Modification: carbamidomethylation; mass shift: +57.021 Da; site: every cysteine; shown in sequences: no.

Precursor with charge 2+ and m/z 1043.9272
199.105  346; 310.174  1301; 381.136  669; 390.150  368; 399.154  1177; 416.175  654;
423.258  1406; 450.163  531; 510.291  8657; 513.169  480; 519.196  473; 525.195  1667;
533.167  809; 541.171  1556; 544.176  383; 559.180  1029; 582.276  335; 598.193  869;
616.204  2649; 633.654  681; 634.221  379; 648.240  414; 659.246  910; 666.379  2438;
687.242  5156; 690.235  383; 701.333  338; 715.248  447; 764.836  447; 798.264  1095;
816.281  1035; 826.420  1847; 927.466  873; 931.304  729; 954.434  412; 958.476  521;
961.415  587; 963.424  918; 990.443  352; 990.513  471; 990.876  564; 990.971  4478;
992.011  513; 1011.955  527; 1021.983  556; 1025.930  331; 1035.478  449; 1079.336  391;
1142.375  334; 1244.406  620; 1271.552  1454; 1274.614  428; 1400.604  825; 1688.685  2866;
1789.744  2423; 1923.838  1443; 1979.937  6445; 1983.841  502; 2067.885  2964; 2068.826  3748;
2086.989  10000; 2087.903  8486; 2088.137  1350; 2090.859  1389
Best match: [Glu->pyro-Glu]-EGETCGAEDNDTCGVSLYK, 0.75
Measured neutral mass: 2085.840 Da
Identified fragments: y2 = 310.174; y3 = 423.258; y4 = 510.291; y6 = 666.379; y7 = 826.420; y8 = 927.466; y11 = 1271.552; y12 = 1400.604; y14^2+ = 764.836; y15 = 1688.685; y16 = 1789.744; b4 = 399.154; b5 = 559.180; b6 = 616.204; b7 = 687.242; b8 = 816.281; b9 = 931.304; b4-18 = 381.136; b5-18 = 541.171; b6-18 = 598.193; b8-18 = 798.264; b11-18 = 1142.375; b12-17 = 1244.406; a7 = 659.246

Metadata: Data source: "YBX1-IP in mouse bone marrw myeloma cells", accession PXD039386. The origin of the sample is Mus musculus. Conditions of this sample: material: bone marrow myeloma cells; treatment: immunoprecipitation with anti-YBX1 antibody; extract: YBX1 immunoprecipitate, in-gel trypsin digest. Protease for the digest: trypsin. Peptides were fragmented with CID and the spectra were recorded on Q Exactive HF.